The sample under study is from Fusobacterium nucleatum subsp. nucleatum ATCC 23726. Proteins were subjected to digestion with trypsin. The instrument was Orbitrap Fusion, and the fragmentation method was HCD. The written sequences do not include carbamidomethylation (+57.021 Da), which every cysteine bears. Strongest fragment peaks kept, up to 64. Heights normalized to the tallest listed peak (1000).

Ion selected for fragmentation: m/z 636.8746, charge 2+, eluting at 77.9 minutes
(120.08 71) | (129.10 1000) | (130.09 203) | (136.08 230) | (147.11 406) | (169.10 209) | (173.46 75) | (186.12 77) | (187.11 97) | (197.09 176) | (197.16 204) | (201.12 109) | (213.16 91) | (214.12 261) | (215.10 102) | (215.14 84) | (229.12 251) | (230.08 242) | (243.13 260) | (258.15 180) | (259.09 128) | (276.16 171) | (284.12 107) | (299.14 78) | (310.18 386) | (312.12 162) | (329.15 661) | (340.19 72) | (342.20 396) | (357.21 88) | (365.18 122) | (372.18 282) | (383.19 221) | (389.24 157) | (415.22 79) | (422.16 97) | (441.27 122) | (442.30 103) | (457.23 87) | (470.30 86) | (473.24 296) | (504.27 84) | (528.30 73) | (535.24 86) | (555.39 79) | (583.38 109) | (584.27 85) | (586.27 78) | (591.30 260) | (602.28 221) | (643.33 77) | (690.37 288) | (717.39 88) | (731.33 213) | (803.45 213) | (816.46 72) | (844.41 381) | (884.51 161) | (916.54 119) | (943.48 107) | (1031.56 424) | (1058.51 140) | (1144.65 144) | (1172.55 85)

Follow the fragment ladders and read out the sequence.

Precursor m/z 636.8746, charge 2+, neutral mass 1271.735 Da.

y ions, from the C-terminus, starting at water plus a proton (19.018):
y1 147.11: +128.09 = K
y2 276.16: +129.05 = E
y3 389.24: +113.08 = L/I
y4 504.27: +115.03 = D
y5 591.30: +87.03 = S
y6 690.37: +99.07 = V
y7 803.45: +113.08 = L/I
y8 916.54: +113.09 = L/I
y9 1031.56: +115.02 = D
y10 1144.65: +113.09 = L/I
Intact peptide (MH+) less the final y ion: 128.09 = K

From the N-terminus, the b series, with one proton (1.007) as its origin:
b ion 357.21: +356.20 = an unresolved gap
b ion 470.30: +113.09 = L/I
b ion 583.38: +113.08 = L/I
b ion 884.51: +301.13 = an unresolved gap
From: last b ion; to: whole peptide (MH+ - H2O); difference: 370.22 = an unresolved gap

The matched peptide is KIDLIVSDIEK, calculated mass 1271.734 Da. The steps do not tell L from I, so the letters chosen there are not shown by the ladders.

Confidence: 99%
Fragment annotation: 147.11 = y1+ | 276.16 = y2+ | 389.24 = y3+ | 504.27 = y4+ | 591.30 = y5+ | 690.37 = y6+ | 803.45 = y7+ | 916.54 = y8+ | 1031.56 = y9+ | 1144.65 = y10+ | 357.21 = b3+ | 470.30 = b4+ | 583.38 = b5+ | 884.51 = b8+ | 129.10 = y1-H2O+ | 130.09 = y1-NH3+ | 258.15 = y2-H2O+ | 340.19 = b3-NH3+ | 442.30 = a4+ | 555.39 = a5+ | 342.20 = int. IDL | 415.22 = int. IVSD | 441.27 = int. DLIV
Probably co-isolated: VNDVLEEYYK/2 at m/z 636.31, with 214.12 = b2+ | 310.18 = y2+ | 329.15 = b3+ | 473.24 = y3+ | 602.28 = y4+ | 731.33 = y5+ | 844.41 = y6+ | 943.48 = y7+ | 1058.51 = y8+ | 1172.55 = y9+